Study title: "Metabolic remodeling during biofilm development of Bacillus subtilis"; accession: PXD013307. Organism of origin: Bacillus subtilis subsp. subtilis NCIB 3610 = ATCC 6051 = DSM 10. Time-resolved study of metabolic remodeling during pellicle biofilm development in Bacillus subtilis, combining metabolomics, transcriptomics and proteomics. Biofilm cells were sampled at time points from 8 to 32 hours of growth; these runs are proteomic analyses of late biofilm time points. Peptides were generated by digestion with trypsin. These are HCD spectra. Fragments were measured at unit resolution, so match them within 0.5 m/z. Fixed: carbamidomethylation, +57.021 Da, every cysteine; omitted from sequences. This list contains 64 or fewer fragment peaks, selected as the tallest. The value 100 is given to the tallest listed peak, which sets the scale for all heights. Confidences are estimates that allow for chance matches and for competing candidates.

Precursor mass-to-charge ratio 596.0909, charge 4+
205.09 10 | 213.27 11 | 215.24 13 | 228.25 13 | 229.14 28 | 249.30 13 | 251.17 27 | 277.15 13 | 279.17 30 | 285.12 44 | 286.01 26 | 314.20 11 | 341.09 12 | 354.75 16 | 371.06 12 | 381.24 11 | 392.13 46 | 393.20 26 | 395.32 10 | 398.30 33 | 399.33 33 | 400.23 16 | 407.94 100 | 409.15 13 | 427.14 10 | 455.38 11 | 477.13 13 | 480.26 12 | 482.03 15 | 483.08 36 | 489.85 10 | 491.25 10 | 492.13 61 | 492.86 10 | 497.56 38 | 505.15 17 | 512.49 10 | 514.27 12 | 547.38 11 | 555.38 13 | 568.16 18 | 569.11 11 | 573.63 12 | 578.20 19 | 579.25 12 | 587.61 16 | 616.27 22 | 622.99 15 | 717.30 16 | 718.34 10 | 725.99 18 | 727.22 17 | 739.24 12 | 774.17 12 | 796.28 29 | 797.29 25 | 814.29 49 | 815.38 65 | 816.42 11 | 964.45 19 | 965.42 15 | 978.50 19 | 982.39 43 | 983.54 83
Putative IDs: {"GVQLVLDAVLDYLPAPTDVAAIK": "very likely"}
Mods: none
Molecular formula: C110H181N25O33
Theoretical neutral mass: 2380.3254 Da
Error: +3.8 ppm
Peak assignments: 285.12 (b3); 398.30 (b4); 407.94 (y8^2); 616.27 (y6); 717.30 (y7); 796.28 (b8); 814.29 (y8); 964.45 (y10-H2O); 982.39 (y10)